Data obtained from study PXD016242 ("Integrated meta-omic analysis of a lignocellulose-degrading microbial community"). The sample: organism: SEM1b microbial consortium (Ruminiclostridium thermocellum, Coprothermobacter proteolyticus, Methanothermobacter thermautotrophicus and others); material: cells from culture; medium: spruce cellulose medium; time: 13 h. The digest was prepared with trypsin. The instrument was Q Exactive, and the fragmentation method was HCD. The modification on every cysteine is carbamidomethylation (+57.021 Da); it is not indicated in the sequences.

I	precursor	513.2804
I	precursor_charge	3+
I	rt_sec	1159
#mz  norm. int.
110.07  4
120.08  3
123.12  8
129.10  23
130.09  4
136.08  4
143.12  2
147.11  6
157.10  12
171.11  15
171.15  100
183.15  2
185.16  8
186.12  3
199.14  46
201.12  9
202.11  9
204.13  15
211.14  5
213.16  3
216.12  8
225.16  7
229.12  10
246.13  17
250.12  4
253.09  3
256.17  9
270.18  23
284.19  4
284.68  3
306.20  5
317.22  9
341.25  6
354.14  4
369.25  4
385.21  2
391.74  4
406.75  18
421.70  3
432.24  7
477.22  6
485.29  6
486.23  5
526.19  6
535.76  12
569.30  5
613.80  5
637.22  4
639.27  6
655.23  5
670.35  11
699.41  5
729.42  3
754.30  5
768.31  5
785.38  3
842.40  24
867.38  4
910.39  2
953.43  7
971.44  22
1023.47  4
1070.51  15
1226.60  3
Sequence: VVIGVVEGDTHDIGK, firm
PTMs: none | Molecular formula: C67H112N18O23 | Calculated mass: 1536.8148 Da | Explained intensity: 74% | Bond coverage: 13 of 14 | Stretches of unproven order: none
Assignments: 171.15 is a2+; 199.14 is b2+; 842.40 is y8+; 129.10 is y1-H2O+; 270.18 is int. VIG; 971.44 is y9+; 204.13 is y2+; 171.11 is int. IG; 1070.51 is y10+; 157.10 is int. GV; 535.76 is y10++; 670.35 is y6+; 229.12 is int. VE; 201.12 is int. VE-CO; 317.22 is y3+; 256.17 is int. GVV; 185.16 is int. VI-CO; 953.43 is y9-H2O+; 432.24 is y4+; 477.22 is y9-H2O++; 147.11 is y1+; 341.25 is a4+; 569.30 is y5+; 486.23 is y9++; 613.80 is y12++; 369.25 is b4+; 130.09 is y1-NH3+; 110.07 is Imm-H; 354.14 is int. DTH; 1226.60 is y12+; 213.16 is int. VI; 421.70 is y8++; 253.09 is int. HD; 785.38 is y7+; 186.12 is y2-H2O+; 385.21 is int. GVVE; 143.12 is int. IG-CO